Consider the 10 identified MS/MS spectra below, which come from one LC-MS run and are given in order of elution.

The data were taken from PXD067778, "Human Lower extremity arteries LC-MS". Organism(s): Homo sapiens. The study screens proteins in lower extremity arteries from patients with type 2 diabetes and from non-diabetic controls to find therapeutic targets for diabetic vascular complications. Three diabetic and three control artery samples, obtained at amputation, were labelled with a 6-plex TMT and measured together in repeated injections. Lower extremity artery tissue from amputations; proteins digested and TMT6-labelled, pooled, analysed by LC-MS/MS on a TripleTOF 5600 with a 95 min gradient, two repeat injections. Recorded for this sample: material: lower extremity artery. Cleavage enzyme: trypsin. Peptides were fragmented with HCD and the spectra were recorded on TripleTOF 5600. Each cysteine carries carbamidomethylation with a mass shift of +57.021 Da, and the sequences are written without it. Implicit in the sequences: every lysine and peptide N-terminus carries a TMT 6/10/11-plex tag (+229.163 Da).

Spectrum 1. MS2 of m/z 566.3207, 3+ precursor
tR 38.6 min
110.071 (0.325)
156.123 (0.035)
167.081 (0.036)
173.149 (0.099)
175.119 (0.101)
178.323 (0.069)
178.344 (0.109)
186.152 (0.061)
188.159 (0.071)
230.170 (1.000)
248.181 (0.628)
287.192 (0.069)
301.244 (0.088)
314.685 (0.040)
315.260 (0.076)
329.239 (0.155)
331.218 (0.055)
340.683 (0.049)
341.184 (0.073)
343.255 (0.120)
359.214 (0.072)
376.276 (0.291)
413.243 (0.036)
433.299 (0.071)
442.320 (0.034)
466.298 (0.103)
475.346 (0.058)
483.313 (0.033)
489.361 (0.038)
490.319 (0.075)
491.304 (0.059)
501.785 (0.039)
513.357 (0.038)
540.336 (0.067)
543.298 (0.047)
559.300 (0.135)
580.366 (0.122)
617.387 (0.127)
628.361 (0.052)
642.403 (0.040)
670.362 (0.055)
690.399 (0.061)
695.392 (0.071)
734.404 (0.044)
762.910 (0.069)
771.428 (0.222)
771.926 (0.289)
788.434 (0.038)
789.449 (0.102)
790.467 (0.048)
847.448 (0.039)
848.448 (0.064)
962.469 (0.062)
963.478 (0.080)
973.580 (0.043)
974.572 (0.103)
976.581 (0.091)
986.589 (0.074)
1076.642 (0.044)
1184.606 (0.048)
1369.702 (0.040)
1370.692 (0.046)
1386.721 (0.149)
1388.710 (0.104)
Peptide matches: {"EGNKDDFGK": "strong, 90%"}
Annotated peaks:
| m/z | ion |
|---|---|
| 376.276 | y1 |
| 433.299 | y2 |
| 580.366 | y3 |
| 695.392 | y4 |
| 359.214 | b1 |
| 501.785 | b5^2 |
| 559.300 | b6^2 |
| 331.218 | a1 |
| 230.170 | whole tag |

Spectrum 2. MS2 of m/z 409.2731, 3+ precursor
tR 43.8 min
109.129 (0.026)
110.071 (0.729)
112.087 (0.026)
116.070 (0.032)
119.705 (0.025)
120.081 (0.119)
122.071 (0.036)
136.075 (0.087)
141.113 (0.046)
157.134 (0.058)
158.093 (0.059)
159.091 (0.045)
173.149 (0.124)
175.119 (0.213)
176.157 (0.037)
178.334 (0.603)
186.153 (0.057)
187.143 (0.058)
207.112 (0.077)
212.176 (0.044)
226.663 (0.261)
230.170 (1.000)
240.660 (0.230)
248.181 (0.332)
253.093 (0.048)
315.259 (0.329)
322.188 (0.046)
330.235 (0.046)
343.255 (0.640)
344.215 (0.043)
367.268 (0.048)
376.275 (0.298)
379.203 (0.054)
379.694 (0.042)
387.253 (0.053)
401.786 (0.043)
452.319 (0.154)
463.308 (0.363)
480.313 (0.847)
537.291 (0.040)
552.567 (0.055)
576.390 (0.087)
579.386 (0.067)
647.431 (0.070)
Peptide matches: {"IHVAISK": "very strong, 98%"}
Annotated peaks:
| m/z | ion |
|---|---|
| 376.275 | y1 |
| 463.308 | y2 |
| 576.390 | y3 |
| 647.431 | y4 |
| 343.255 | b1 |
| 480.313 | b2 |
| 240.660 | b2^2 |
| 579.386 | b3 |
| 315.259 | a1 |
| 452.319 | a2 |
| 110.071 | imm H |
| 230.170 | whole tag |

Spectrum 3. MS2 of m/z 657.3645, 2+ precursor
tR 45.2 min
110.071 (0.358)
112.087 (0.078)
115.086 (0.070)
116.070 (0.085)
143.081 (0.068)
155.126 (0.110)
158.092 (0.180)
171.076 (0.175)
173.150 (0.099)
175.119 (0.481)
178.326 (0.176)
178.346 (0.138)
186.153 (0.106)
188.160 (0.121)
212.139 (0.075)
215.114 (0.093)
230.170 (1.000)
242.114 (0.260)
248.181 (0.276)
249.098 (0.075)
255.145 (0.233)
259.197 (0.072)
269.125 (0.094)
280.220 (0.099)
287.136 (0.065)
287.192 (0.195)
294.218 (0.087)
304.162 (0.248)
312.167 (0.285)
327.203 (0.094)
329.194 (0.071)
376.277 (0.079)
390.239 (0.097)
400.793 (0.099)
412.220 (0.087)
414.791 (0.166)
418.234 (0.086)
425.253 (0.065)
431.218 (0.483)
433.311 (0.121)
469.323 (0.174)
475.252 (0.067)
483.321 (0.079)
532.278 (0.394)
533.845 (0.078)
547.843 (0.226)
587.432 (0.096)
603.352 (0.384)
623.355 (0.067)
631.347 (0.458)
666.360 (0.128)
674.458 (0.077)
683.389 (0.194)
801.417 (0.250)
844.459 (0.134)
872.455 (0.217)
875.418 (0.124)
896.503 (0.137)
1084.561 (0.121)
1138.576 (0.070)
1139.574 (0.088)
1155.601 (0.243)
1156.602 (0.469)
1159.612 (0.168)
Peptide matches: {"GMGGVP[Oxidation]GALGPR": "very strong, 99%"}
Annotated peaks:
| m/z | ion |
|---|---|
| 175.119 | y1 |
| 329.194 | y3 |
| 683.389 | y7 |
| 896.503 | y10 |
| 287.192 | b1 |
| 418.234 | b2 |
| 475.252 | b3 |
| 532.278 | b4 |
| 631.347 | b5 |
| 801.417 | b7 |
| 872.455 | b8 |
| 158.092 | y1-NH3 |
| 255.145 | y2-NH3 |
| 312.167 | y3-NH3 |
| 425.253 | y4-NH3 |
| 666.360 | y7-NH3 |
| 259.197 | a1 |
| 390.239 | a2 |
| 603.352 | a5 |
| 844.459 | a8 |
| 242.114 | int. P[Oxidation]GA |
| 412.220 | int. P[Oxidation]GALG |
| 112.087 | imm R-NH3 |
| 230.170 | whole tag |

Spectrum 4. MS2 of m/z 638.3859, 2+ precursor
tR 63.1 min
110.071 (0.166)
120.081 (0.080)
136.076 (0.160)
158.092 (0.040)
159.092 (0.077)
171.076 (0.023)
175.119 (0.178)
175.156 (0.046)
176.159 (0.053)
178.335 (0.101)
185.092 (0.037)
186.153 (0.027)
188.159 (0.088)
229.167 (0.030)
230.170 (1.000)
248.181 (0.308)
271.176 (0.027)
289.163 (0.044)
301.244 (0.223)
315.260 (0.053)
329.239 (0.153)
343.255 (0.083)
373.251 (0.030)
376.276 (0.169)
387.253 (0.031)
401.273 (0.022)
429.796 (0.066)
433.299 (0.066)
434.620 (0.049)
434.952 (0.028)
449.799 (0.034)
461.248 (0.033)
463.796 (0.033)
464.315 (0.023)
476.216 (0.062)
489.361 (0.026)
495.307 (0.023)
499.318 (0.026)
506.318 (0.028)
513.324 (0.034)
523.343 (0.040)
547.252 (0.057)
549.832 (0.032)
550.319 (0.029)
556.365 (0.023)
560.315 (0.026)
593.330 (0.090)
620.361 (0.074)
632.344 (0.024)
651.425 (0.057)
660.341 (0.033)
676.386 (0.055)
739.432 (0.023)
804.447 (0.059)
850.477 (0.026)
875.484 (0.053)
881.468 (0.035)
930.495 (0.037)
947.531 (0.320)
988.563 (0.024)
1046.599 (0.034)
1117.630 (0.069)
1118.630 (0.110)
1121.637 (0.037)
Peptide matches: {"VPSYQALLR": "very strong, 99%"}
Annotated peaks:
| m/z | ion |
|---|---|
| 175.119 | y1 |
| 850.477 | y7 |
| 947.531 | y8 |
| 329.239 | b1 |
| 513.324 | b3 |
| 676.386 | b4 |
| 804.447 | b5 |
| 875.484 | b6 |
| 988.563 | b7 |
| 158.092 | y1-NH3 |
| 271.176 | y2-NH3 |
| 930.495 | y8-NH3 |
| 495.307 | b3-H2O |
| 301.244 | a1 |
| 476.216 | int. PSYQ |
| 547.252 | int. PSYQA |
| 136.076 | imm Y |
| 230.170 | whole tag |

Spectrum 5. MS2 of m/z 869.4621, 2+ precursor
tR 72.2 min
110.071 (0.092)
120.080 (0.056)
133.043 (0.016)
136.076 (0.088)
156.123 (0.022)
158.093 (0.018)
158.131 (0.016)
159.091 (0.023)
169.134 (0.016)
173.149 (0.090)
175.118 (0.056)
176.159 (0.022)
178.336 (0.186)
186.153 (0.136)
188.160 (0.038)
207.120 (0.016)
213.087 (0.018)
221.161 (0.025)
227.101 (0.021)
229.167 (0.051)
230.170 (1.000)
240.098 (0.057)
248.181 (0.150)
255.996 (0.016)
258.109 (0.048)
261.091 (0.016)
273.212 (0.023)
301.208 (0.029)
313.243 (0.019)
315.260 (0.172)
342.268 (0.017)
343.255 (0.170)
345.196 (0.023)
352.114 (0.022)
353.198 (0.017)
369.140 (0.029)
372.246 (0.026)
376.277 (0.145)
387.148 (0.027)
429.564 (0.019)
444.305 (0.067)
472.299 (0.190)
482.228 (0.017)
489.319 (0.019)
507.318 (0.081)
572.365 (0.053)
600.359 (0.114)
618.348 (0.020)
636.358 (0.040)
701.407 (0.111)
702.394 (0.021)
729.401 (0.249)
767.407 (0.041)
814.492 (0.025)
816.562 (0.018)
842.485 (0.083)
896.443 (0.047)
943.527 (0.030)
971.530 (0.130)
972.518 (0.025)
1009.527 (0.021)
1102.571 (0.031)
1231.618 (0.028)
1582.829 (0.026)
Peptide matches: {"IEQEIEMEMK": "very strong, 99%"}
Annotated peaks:
| m/z | ion |
|---|---|
| 376.277 | y1 |
| 507.318 | y2 |
| 636.358 | y3 |
| 767.407 | y4 |
| 896.443 | y5 |
| 1009.527 | y6 |
| 343.255 | b1 |
| 472.299 | b2 |
| 600.359 | b3 |
| 729.401 | b4 |
| 842.485 | b5 |
| 971.530 | b6 |
| 1102.571 | b7 |
| 1231.618 | b8 |
| 618.348 | y3-H2O |
| 315.260 | a1 |
| 444.305 | a2 |
| 572.365 | a3 |
| 701.407 | a4 |
| 814.492 | a5 |
| 943.527 | a6 |
| 230.170 | whole tag |

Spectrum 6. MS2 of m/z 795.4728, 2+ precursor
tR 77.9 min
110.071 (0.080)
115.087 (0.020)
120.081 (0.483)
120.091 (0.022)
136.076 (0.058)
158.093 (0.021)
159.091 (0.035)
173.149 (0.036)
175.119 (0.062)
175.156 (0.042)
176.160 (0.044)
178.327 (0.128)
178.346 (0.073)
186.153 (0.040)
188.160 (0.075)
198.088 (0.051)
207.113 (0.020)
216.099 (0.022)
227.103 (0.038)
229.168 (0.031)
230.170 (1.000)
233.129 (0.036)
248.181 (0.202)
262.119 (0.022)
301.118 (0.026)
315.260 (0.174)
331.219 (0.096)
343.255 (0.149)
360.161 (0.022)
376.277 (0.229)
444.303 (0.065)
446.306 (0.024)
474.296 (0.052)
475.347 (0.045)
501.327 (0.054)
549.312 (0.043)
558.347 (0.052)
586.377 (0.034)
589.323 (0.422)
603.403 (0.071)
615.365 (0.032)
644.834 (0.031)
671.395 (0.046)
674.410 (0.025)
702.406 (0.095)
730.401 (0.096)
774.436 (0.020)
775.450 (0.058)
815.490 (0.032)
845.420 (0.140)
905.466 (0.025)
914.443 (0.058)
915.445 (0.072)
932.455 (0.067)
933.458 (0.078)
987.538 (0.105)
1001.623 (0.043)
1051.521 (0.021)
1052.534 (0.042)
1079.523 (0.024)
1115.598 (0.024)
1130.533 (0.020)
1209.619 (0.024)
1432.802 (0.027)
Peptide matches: {"IMDLLGDQVK": "very strong, 99%"}
Annotated peaks:
| m/z | ion |
|---|---|
| 376.277 | y1 |
| 475.347 | y2 |
| 603.403 | y3 |
| 775.450 | y5 |
| 1001.623 | y7 |
| 343.255 | b1 |
| 474.296 | b2 |
| 589.323 | b3 |
| 702.406 | b4 |
| 815.490 | b5 |
| 987.538 | b7 |
| 1115.598 | b8 |
| 586.377 | y3-NH3 |
| 315.260 | a1 |
| 674.410 | a4 |
| 360.161 | int. MDL |
| 230.170 | whole tag |

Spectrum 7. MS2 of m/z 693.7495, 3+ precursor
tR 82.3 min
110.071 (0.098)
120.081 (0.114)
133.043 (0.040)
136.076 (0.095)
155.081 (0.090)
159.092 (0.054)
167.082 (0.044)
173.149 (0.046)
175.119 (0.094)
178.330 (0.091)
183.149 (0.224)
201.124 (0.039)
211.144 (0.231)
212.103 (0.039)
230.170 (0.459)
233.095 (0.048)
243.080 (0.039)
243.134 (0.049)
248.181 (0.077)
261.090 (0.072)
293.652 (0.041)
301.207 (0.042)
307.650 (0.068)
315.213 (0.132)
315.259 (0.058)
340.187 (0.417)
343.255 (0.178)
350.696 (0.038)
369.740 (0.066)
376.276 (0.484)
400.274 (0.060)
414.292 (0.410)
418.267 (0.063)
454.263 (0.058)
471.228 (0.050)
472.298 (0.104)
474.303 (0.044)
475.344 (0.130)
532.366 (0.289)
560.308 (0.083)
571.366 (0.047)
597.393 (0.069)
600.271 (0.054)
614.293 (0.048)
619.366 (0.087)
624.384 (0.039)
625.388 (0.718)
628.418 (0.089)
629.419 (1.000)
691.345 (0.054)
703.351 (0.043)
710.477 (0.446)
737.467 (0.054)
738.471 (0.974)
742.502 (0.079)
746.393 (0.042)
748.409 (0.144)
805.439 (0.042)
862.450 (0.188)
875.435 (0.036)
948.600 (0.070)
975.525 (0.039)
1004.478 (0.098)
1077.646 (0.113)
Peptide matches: {"LAPNIPLEMELPGVK": "very strong, 99%"}
Annotated peaks:
| m/z | ion |
|---|---|
| 376.276 | y1 |
| 475.344 | y2 |
| 532.366 | y3 |
| 629.419 | y4 |
| 315.213 | y4^2 |
| 742.502 | y5 |
| 343.255 | b1 |
| 414.292 | b2 |
| 625.388 | b4 |
| 738.471 | b5 |
| 948.600 | b7 |
| 1077.646 | b8 |
| 315.259 | a1 |
| 597.393 | a4 |
| 710.477 | a5 |
| 155.081 | int. PG |
| 183.149 | int. IP-CO |
| 211.144 | int. IP |
| 212.103 | int. PN |
| 233.095 | int. EM-CO |
| 243.080 | int. EM-H2O |
| 243.134 | int. LE |
| 261.090 | int. EM |
| 340.187 | int. PLE |
| 471.228 | int. PLEM |
| 600.271 | int. PLEME |
| 230.170 | whole tag |

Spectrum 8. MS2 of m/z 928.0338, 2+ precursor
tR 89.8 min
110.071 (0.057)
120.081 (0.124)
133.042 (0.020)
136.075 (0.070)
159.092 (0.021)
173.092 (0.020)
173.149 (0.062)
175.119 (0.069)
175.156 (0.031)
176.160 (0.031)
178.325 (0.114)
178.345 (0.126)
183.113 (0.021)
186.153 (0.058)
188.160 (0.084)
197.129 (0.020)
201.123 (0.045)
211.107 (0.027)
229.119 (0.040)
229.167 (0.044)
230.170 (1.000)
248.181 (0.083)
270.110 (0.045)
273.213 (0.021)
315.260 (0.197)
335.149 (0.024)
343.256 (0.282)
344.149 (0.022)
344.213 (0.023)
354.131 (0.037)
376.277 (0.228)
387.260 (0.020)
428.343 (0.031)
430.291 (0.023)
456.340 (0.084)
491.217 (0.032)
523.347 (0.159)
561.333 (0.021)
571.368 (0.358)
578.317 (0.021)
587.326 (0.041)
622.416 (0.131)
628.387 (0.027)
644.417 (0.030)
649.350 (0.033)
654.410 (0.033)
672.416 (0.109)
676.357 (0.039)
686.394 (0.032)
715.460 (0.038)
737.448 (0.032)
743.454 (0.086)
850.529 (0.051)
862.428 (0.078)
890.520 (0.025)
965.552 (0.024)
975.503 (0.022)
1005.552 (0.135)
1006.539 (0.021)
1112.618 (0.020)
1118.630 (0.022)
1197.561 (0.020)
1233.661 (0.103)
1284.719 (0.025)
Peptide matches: {"LLDTAFDLDVFK": "very strong, 99%"}
Annotated peaks:
| m/z | ion |
|---|---|
| 376.277 | y1 |
| 523.347 | y2 |
| 622.416 | y3 |
| 737.448 | y4 |
| 850.529 | y5 |
| 965.552 | y6 |
| 1112.618 | y7 |
| 1284.719 | y9 |
| 343.256 | b1 |
| 456.340 | b2 |
| 571.368 | b3 |
| 672.416 | b4 |
| 743.454 | b5 |
| 890.520 | b6 |
| 1005.552 | b7 |
| 1118.630 | b8 |
| 1233.661 | b9 |
| 654.410 | b4-H2O |
| 315.260 | a1 |
| 428.343 | a2 |
| 644.417 | a4 |
| 715.460 | a5 |
| 173.092 | int. TA |
| 201.123 | int. LD-CO |
| 229.119 | int. LD |
| 344.149 | int. DLD |
| 491.217 | int. FDLD |
| 120.081 | imm F |
| 230.170 | whole tag |

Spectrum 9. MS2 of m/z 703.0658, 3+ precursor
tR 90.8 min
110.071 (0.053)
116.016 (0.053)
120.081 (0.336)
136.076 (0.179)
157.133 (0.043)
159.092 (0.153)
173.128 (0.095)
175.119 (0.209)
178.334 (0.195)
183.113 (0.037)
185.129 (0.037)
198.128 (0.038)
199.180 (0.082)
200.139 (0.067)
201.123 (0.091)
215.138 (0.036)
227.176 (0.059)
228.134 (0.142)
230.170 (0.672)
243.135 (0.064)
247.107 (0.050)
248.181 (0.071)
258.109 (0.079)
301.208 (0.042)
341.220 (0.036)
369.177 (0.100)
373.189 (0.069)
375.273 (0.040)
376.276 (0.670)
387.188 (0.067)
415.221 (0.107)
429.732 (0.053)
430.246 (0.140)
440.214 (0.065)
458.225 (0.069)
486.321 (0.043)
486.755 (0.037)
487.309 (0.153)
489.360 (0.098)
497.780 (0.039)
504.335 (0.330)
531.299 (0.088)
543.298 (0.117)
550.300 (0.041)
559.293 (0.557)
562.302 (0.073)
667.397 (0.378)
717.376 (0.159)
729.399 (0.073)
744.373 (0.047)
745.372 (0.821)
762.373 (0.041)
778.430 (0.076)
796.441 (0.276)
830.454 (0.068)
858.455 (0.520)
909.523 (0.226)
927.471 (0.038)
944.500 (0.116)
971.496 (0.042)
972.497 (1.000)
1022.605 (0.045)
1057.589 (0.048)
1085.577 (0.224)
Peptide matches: {"AEEWLNLLLEYQK": "very strong, 99%"}
Annotated peaks:
| m/z | ion |
|---|---|
| 376.276 | y1 |
| 504.335 | y2 |
| 667.397 | y3 |
| 796.441 | y4 |
| 909.523 | y5 |
| 1022.605 | y6 |
| 301.208 | b1 |
| 430.246 | b2 |
| 559.293 | b3 |
| 745.372 | b4 |
| 858.455 | b5 |
| 972.497 | b6 |
| 1085.577 | b7 |
| 486.321 | y2-H2O |
| 487.309 | y2-NH3 |
| 778.430 | y4-H2O |
| 531.299 | a3 |
| 717.376 | a4 |
| 944.500 | a6 |
| 1057.589 | a7 |
| 199.180 | int. LL-CO |
| 200.139 | int. LN-CO |
| 215.138 | int. LE-CO |
| 227.176 | int. LL |
| 228.134 | int. LN |
| 243.135 | int. LE |
| 341.220 | int. LNL |
| 136.076 | imm Y |
| 159.092 | imm W |
| 230.170 | whole tag |

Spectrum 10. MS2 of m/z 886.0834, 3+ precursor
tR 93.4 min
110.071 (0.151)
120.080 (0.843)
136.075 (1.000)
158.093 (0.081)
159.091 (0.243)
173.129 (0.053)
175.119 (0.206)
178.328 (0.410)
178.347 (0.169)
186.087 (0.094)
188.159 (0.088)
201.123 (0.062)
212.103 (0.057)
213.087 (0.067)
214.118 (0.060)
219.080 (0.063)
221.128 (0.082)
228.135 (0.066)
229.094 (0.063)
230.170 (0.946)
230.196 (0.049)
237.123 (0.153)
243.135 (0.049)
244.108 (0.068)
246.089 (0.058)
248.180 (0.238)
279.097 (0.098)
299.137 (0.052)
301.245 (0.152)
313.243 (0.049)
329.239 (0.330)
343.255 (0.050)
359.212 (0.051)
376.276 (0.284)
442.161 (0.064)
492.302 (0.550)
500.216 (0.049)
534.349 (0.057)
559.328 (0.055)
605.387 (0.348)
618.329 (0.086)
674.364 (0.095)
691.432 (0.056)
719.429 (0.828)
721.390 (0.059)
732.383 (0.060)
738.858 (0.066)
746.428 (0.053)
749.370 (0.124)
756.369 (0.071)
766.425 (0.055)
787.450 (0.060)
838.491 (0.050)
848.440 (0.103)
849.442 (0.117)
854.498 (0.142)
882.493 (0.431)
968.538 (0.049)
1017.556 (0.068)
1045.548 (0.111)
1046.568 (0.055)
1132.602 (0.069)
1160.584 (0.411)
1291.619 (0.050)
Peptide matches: {"VYINYYDMNAANVGWNNSTFA": "strong, 90%"}
Annotated peaks:
| m/z | ion |
|---|---|
| 237.123 | y2 |
| 329.239 | b1 |
| 492.302 | b2 |
| 605.387 | b3 |
| 719.429 | b4 |
| 882.493 | b5 |
| 1045.548 | b6 |
| 1160.584 | b7 |
| 1291.619 | b8 |
| 301.245 | a1 |
| 691.432 | a4 |
| 854.498 | a5 |
| 1017.556 | a6 |
| 158.093 | int. NA-CO |
| 186.087 | int. NA |
| 214.118 | int. NV |
| 228.135 | int. IN |
| 229.094 | int. NN |
| 244.108 | int. GW |
| 246.089 | int. MN |
| 279.097 | int. YD |
| 442.161 | int. YYD |
| 120.080 | imm F |
| 136.075 | imm Y |
| 159.091 | imm W |
| 230.170 | whole tag |